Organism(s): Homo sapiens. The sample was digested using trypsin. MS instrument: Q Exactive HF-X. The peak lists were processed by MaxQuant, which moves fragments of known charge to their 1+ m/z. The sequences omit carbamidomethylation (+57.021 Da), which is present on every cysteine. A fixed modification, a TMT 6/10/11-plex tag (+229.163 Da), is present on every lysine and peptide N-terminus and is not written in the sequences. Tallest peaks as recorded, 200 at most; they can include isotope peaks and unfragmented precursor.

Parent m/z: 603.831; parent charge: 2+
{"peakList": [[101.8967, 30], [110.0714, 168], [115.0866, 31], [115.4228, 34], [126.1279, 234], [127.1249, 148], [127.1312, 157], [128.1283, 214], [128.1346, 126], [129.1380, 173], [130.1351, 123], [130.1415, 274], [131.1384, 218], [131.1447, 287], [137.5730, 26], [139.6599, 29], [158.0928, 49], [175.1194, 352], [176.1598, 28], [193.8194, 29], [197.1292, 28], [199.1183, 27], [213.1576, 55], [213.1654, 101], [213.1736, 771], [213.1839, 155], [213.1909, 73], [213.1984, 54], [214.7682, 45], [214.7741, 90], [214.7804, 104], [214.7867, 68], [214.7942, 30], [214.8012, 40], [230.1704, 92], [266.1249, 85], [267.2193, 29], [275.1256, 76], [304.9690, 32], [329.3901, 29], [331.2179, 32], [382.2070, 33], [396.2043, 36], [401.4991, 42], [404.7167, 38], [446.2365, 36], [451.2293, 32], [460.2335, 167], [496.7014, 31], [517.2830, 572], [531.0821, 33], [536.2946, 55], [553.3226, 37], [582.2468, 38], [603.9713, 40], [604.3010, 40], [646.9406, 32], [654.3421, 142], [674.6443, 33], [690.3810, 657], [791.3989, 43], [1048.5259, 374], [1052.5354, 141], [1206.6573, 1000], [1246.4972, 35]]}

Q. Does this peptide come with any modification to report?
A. The answer is no.

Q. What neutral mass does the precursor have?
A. Using (m/z − 1.00728) × 2, the mass is 1205.647 Da.

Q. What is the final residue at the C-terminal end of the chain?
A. It is arginine (R).

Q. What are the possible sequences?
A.
1. TADHHQLR	95%

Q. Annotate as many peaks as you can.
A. 175.1194 [y1]; 553.3226 [y4]; 690.3810 [y5]; 331.2179 [b1]; 517.2830 [b3]; 654.3421 [b4]; 791.3989 [b5]; 396.2043 [b5++]; 460.2335 [b6++]; 158.0928 [y1-NH3]; 536.2946 [y4-NH3]; 451.2293 [b6-H2O++]; 1206.6573 [prec]; 110.0714 [imm. H]; 230.1704 [intact tag]; 126.1279 [tag reporter]; 127.1249 [tag reporter]; 127.1312 [tag reporter]; 128.1283 [tag reporter]; 128.1346 [tag reporter]; 129.1380 [tag reporter]; 130.1351 [tag reporter]; 130.1415 [tag reporter]; 131.1384 [tag reporter]; 131.1447 [tag reporter]